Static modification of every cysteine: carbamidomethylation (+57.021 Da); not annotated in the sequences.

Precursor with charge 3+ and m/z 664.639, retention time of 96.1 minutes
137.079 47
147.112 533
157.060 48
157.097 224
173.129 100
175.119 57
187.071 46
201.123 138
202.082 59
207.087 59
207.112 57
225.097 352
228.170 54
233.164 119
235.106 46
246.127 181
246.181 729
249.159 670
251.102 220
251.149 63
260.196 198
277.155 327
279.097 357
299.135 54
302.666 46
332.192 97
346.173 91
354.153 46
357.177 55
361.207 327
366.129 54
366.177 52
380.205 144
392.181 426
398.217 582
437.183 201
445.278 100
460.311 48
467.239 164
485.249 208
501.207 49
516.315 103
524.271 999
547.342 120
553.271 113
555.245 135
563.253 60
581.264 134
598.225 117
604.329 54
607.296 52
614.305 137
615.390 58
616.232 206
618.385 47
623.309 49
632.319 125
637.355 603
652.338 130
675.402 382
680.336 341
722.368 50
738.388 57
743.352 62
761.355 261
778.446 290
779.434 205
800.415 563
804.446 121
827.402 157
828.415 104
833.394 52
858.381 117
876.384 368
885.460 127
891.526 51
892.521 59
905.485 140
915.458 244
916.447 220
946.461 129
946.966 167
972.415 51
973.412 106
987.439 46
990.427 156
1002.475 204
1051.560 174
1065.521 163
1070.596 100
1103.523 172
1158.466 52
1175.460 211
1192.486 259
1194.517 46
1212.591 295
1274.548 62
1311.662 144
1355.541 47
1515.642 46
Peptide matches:
1) FLHSFEDNSDYIYDVK (confidence 99%)
Calculated monoisotopic mass: 1990.8949 Da
Bond coverage: 12 of 15
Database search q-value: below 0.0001
Neutral mass: 1990.895 Da
Stretches of unproven order: F1-H3, S9-D10
Assignments: 147.112 (y1), 202.082 (int NS), 207.087 (int HS-H2O), 207.112 (int SF-CO), 225.097 (int HS), 228.170 (y2-H2O), 233.164 (a2), 235.106 (int SF), 246.181 (y2), 249.159 (int YI-CO), 251.102 (int DY-CO), 251.149 (int LH), 277.155 (int YI), 279.097 (int DY), 361.207 (y3), 366.129 (int SDY), 380.205 (b3-H2O), 392.181 (int DYI), 398.217 (b3), 467.239 (b4-H2O), 485.249 (b4), 501.207 (int HSFE), 524.271 (y4), 555.245 (int DYIY), 614.305 (b5-H2O), 632.319 (b5), 637.355 (y5), 743.352 (b6-H2O), 761.355 (b6), 800.415 (y6), 858.381 (b7-H2O), 876.384 (b7), 972.415 (b8-H2O), 990.427 (b8), 1002.475 (y8), 1175.460 (b10-NH3), 1192.486 (b10), 1355.541 (b11)

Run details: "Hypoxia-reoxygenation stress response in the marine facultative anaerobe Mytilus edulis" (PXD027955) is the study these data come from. organism=Mytilus edulis. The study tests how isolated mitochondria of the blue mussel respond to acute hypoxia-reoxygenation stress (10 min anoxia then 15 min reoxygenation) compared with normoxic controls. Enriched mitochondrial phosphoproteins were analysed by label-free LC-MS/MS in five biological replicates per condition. The sample: material: digestive gland mitochondria; extract: phosphoprotein enrichment; treatment: hypoxia-reoxygenation (10 min anoxia, 15 min reoxygenation). The proteins had been digested by trypsin. Instrument: Q Exactive.